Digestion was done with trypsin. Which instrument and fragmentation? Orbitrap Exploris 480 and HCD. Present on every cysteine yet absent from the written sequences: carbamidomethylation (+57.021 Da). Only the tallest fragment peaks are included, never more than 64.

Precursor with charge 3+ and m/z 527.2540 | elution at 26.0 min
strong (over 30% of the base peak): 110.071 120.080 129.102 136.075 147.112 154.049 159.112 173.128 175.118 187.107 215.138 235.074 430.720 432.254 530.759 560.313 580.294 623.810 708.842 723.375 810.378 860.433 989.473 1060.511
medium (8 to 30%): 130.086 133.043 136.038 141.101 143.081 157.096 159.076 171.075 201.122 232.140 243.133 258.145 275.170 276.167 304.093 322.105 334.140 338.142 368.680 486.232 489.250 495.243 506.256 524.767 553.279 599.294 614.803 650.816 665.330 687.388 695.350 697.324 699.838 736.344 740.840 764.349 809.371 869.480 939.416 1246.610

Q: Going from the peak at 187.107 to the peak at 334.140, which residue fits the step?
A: It works out to 147.033, which fits methionine (M) with oxidation (residue mass 147.035).

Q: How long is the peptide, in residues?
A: It has 14 residues.

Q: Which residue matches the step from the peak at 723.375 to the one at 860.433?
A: Observed difference: 137.058. Matching residue: histidine (H). Residue mass: 137.059.

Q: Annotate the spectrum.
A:
175.118: y1 +R
232.140: y2 +G
432.254: y4 +SL
560.313: y5 +Q
723.375: y6 +Y
860.433: y7 +H
430.720: y7(2+)
989.473: y8 +E
495.243: y8(2+)
1060.511: y9 +A
530.759: y9(2+)
580.294: y10(2+) +V
1246.610: y11 +S
623.810: y11(2+)
697.324: y12(2+) +M[Oxidation]
740.840: y13(2+) +S
187.107: b2 +VS
334.140: b3 +M[Oxidation]
486.232: y8-18(2+)
614.803: y11-18(2+)
665.330: y12-64(2+)
708.842: y13-64(2+)
159.112: a2
173.128: SL-28 internal
201.122: SL internal
235.074: SM[Oxidation] internal
258.145: SVA internal
304.093: SM[Oxidation]S-18 internal
322.105: SM[Oxidation]S internal
338.142: AEH internal
110.071: imm H
136.075: imm Y

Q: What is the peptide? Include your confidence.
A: VSM[Oxidation]SVAEHYQSLGR (confidence 0.99)